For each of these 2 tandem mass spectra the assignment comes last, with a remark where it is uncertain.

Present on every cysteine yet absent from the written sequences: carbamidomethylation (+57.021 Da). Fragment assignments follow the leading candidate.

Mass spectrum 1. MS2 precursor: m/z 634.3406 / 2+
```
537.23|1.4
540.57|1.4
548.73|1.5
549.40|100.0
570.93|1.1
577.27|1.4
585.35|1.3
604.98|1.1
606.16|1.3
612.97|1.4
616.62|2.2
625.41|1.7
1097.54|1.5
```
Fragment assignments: nothing assigned
Call: no reliable match

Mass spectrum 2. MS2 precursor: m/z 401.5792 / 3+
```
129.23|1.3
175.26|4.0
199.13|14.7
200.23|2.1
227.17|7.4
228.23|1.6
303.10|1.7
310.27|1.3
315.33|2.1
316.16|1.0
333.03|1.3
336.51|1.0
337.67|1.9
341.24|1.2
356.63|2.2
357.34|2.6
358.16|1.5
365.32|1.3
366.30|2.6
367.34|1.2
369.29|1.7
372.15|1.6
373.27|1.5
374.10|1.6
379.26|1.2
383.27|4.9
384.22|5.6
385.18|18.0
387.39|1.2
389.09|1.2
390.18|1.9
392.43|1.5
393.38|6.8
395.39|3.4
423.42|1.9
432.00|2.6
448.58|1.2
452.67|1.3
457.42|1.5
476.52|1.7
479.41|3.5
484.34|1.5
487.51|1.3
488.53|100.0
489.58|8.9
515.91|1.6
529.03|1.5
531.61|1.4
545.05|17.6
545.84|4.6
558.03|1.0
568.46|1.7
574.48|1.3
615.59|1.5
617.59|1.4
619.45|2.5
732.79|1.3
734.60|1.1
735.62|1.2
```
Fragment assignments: nothing assigned
Call: no reliable match

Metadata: Sample origin: Homo sapiens. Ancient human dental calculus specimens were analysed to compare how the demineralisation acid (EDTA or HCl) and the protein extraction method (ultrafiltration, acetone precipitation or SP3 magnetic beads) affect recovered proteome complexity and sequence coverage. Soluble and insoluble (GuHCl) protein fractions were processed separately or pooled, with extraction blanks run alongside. Enzyme used for proteolysis: trypsin. The fragment scans are low resolution (about ±0.5 m/z).